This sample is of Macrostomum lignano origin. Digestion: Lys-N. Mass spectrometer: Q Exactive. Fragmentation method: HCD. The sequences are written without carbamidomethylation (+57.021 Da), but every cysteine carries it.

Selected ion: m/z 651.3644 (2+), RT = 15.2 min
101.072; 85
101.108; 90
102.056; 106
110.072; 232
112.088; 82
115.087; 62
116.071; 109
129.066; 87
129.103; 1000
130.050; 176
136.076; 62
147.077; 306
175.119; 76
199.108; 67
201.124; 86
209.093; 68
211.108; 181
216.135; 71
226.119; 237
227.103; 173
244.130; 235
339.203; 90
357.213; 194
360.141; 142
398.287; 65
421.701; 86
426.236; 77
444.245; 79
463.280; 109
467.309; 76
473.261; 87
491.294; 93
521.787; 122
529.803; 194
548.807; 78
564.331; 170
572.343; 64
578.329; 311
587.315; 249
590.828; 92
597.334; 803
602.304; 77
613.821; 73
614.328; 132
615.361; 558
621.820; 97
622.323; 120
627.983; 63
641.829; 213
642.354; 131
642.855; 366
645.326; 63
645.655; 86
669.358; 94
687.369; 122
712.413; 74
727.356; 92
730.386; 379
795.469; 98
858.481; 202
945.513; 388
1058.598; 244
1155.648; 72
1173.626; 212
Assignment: KDLSKDQRAIQ [99%]
Chemical formula: C54H96N18O19
Order taken from the database: Q7-A9
Ions assigned: y1 (147.077), y5 (615.361), y6 (730.386), y7 (858.481), y8 (945.513), y8 2+ (473.261), y9 (1058.598), y9 2+ (529.803), y10 (1173.626), y10 2+ (587.315), b2 (244.130), b3 (357.213), b4 (444.245), b5 (572.343), b6 (687.369), b9 2+ (521.787), b10 (1155.648), b10 2+ (578.329), y1-H2O (129.066), y1-NH3 (130.050), b2-H2O (226.119), b2-NH3 (227.103), b3-H2O (339.203), b4-H2O (426.236), b6-H2O (669.358), a1 (101.108), a2 (216.135), p-H2O 2+ (642.354), p-NH3 2+ (642.855), internal-LS (201.124), immonium Q (101.072), immonium R-NH3 (112.088)